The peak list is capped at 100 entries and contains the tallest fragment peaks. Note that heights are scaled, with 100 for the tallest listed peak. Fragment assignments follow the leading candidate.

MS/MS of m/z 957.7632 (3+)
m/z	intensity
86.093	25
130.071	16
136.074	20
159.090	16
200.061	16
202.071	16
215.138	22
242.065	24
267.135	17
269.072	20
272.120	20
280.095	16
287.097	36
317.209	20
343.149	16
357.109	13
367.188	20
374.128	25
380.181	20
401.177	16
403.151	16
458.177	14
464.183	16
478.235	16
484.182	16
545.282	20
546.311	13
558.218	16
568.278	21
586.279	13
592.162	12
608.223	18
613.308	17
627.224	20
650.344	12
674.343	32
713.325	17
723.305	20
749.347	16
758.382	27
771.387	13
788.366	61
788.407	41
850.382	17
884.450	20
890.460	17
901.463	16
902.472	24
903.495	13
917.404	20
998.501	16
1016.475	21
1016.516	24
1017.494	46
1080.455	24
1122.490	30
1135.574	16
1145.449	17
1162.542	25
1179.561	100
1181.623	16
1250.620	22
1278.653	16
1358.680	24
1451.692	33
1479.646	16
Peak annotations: 674.343 [y6+], 901.463 [y8+], 1016.516 [y9+], 1179.561 [y10+], 1278.653 [y11+], 287.097 [b2+], 374.128 [b3+], 558.218 [b5+], 1122.490 [b10+], 884.450 [y8-NH3+], 998.501 [y9-H2O+], 1162.542 [y10-NH3+], 357.109 [b3-NH3+], 586.279 [internal PSSISN], 136.074 [Y immonium], 159.090 [W immonium]
Putative IDs: {"[Carbamidomethyl]-DNSPSSISNYWLDGVYDINENNGIK": "40%"}
Precursor neutral mass: 2870.268 Da

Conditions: Sample conditions: organism: Helicobacter pylori. enzyme=trypsin.